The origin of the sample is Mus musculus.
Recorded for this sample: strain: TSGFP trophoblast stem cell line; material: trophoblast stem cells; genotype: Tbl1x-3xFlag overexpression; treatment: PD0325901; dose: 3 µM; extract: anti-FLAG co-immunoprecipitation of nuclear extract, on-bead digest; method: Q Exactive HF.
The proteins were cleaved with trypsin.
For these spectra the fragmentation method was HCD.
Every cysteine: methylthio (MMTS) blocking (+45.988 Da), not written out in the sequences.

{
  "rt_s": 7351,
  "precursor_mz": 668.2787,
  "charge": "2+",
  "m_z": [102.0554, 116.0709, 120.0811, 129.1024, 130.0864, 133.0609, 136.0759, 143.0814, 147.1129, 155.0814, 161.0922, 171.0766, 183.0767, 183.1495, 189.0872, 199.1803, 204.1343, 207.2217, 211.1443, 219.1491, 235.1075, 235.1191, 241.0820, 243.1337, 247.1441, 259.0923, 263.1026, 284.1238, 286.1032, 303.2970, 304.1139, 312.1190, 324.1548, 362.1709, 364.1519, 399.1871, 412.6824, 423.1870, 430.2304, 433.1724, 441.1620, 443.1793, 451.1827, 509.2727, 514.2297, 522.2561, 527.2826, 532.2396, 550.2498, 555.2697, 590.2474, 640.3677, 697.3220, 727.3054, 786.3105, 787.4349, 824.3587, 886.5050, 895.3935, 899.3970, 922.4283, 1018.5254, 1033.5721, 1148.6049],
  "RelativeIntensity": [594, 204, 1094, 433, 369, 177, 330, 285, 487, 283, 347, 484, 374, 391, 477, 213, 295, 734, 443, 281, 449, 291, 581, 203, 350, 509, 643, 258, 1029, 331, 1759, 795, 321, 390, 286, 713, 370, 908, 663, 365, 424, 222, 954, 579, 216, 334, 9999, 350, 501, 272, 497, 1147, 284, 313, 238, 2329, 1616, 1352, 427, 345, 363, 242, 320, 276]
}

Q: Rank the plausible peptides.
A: [Gln->pyro-Glu]-QAEEAPHFCFK 99%

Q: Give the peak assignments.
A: 147.1129 is y1; 443.1793 is y3; 590.2474 is y4; 727.3054 is y5; 824.3587 is y6; 412.6824 is y6++; 895.3935 is y7; 183.0767 is b2; 312.1190 is b3; 441.1620 is b4; 129.1024 is y1-H2O; 130.0864 is y1-NH3; 155.0814 is a2; 284.1238 is a3; 102.0554 is Imm-E; 120.0811 is Imm-F
Probable second peptide in the scan: STDFVFIPPEGK (2+), giving 189.0872 is b2; 204.1343 is y2; 304.1139 is b3; 430.2304 is y4; 451.1827 is b4; 527.2826 is y5; 550.2498 is b5; 640.3677 is y6; 697.3220 is b6; 787.4349 is y7; 886.5050 is y8; 1033.5721 is y9; 1148.6049 is y10